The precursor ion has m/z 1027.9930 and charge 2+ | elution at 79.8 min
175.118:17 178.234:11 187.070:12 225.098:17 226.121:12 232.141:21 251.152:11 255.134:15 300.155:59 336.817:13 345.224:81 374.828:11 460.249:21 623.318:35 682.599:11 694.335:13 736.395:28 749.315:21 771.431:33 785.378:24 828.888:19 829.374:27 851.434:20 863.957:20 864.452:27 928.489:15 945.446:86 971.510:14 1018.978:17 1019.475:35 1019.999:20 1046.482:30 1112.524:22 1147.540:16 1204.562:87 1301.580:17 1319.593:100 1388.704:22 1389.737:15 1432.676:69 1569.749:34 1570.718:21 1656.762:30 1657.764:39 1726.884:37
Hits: {"N(deam)ALVSHLDGTTPVC(cam)EDIGR": "95%"}
Formula: C85H139N25O32S
Calculated mass: 2053.9739 Da
Mass error: -1.2 ppm
Explained intensity: 72%
Residues the ladder does not order: N1-A2, P12-V13, C14-E15
Explained peaks: {"175.118": "y1", "187.070": "b2", "225.098": "internal-SH", "232.141": "y2", "251.152": "internal-HL", "300.155": "b3", "345.224": "y3", "460.249": "y4", "623.318": "b6", "736.395": "b7", "749.315": "y6", "785.378": "y14^2", "828.888": "y15^2", "851.434": "b8", "945.446": "y8", "1018.978": "p-H2O^2", "1019.475": "p-NH3^2", "1046.482": "y9", "1147.540": "y10", "1204.562": "y11", "1301.580": "y12-H2O", "1319.593": "y12", "1432.676": "y13", "1569.749": "y14", "1656.762": "y15", "1657.764": "y15 13C"}

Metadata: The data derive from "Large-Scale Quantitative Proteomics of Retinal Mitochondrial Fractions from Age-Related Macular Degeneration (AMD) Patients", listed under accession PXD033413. The sample was prepared from Homo sapiens. Conditions of this sample: material: retinal pigment epithelium, organelle-enriched fraction; clinical group: early AMD (Minnesota Grading System stage 2). The digesting enzyme was trypsin. Instrument | Orbitrap Fusion Lumos.